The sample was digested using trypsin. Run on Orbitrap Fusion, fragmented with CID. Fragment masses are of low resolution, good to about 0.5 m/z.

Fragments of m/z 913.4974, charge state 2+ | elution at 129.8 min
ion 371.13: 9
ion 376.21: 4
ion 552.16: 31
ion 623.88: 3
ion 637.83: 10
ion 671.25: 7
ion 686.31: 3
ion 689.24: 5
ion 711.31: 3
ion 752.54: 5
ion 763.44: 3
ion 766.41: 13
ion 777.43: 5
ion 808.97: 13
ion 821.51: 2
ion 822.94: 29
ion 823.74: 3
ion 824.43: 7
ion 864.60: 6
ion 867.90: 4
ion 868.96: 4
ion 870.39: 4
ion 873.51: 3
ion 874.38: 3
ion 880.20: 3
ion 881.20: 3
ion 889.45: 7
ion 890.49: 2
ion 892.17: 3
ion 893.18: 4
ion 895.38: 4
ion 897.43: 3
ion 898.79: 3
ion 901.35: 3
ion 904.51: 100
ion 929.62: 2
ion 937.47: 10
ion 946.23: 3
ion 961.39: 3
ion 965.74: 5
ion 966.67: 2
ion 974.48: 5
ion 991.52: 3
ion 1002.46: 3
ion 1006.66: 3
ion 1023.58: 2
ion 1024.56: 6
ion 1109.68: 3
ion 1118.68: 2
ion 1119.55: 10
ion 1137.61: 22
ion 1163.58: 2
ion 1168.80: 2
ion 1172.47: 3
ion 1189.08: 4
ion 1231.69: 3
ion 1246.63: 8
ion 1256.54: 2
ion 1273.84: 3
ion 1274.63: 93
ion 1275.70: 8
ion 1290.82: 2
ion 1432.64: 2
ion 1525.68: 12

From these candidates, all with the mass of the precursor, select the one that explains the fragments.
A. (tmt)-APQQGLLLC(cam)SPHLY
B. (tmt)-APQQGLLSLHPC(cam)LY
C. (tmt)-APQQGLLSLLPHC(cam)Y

Option B.

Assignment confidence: almost certain, 99%
Peak annotations:
- y4, 552.16
- y5, 689.24
- y7, 889.45
- y8, 1002.46
- y10, 1172.47
- y13, 1525.68
- y13++, 763.44
- b5, 711.31
- b6, 824.43
- b7, 937.47
- b8, 1024.56
- b9, 1137.61
- b10, 1274.63
- b10++, 637.83
- b12++, 766.41
- b13++, 822.94
- y5-H2O, 671.25
- b8-H2O, 1006.66
- b9-H2O, 1119.55
- parent-H2O++, 904.51
- y7 13C, 890.49
- b10 13C, 1275.70